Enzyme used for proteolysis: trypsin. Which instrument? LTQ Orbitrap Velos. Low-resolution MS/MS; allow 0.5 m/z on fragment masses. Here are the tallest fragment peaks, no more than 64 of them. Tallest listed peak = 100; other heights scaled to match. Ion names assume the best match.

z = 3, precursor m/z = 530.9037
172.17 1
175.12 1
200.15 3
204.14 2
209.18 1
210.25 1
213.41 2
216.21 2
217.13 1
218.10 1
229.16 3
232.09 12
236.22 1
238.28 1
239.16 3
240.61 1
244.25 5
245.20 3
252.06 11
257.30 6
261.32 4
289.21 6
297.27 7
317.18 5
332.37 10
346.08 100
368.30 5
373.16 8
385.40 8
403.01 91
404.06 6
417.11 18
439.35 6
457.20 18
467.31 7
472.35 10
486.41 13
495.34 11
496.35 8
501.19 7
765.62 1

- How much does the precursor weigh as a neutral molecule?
  By the relation M = (m/z − 1.00728) × 3, M is 1589.689 Da.

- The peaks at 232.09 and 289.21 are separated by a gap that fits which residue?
  Delta = 57.12; match: glycine (G) (residue mass 57.02).

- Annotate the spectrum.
  - y(2), 232.09
- y(3), 289.21
- y(4), 346.08
- y(5), 403.01
- y(12)^2+, 495.34
- b(3), 373.16
- b(5)^2+, 244.25
- y(12)-H2O^2+, 486.41
- y(5) isotope, 404.06

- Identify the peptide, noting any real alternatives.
  TDRGGDSGGGDRGGGGGR - 98%

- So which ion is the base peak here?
  It is y(4) at m/z 346.08: the last 4 residues (GGGR), charge 1+.

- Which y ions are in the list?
  y2, y3, y4, y5 and y12.

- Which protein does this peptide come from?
  Sonic hedgehog protein (SHH, Q15465), residues 395 to 412.